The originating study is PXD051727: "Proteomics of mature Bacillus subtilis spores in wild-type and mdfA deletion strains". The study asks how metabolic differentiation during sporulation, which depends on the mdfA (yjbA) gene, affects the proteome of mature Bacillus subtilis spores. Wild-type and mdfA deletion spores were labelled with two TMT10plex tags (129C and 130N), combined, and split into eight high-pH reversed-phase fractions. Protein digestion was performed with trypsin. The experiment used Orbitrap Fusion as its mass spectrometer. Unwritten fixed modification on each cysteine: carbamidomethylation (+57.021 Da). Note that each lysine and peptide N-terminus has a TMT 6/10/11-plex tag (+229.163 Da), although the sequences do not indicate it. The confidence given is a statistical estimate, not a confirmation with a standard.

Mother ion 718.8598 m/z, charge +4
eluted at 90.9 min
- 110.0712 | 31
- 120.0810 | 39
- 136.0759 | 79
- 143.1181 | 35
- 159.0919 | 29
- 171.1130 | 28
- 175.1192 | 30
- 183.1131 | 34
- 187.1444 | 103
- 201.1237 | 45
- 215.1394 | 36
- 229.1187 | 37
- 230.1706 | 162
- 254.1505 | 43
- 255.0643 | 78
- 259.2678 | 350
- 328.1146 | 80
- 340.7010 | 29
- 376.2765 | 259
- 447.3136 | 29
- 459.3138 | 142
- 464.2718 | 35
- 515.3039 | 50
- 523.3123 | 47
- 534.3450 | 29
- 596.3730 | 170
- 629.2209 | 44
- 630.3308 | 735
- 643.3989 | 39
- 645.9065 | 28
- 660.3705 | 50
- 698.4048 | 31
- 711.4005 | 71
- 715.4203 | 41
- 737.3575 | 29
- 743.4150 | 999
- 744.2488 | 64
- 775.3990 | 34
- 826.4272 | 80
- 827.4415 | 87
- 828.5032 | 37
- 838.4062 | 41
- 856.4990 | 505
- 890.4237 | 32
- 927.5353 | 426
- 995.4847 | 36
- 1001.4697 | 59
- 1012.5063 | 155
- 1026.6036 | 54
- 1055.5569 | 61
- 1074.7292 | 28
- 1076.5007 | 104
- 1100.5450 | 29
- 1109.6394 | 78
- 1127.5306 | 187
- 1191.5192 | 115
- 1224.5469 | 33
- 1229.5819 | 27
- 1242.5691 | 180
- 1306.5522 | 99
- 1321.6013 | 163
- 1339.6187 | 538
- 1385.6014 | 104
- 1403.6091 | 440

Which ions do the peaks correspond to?
immonium H 110.0712; GI-28 internal 143.1181; immonium W 159.0919; GI internal 171.1130; VT-18 internal 183.1131; TI-28 internal 187.1444; VT internal 201.1237; TI internal 215.1394; ID internal 229.1187; intact tag 230.1706; DPN(+0.98) internal 328.1146; y1 376.2765; y2-64 459.3138; b3 515.3039; y2 523.3123; y3-64 596.3730; PN(+0.98)DWD internal 629.2209; b4 630.3308; y3 660.3705; y4-64 711.4005; a5 715.4203; b5 743.4150; PN(+0.98)DWDD internal 744.2488; y4 775.3990; y5-64 826.4272; a6 828.5032; b6 856.4990; y5 890.4237; b7 927.5353; y6-64 1012.5063; b8 1026.6036; y6 1076.5007; b9-18 1109.6394; y7-64 1127.5306; y8 1306.5522; y9-64 1339.6187; y9-18 1385.6014; y9 1403.6091

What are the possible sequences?
  DGIDLIAVTINDPN(+0.98)DWDDHM(+15.99)K	0.90

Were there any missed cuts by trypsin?
None present.

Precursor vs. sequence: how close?
Taking 718.8573 as the calculated m/z, the error equals +3.4 ppm.

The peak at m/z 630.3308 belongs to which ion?
m/z 630.3308 is assigned as b4, that is, the first 4 residues (DGID), charge 1+.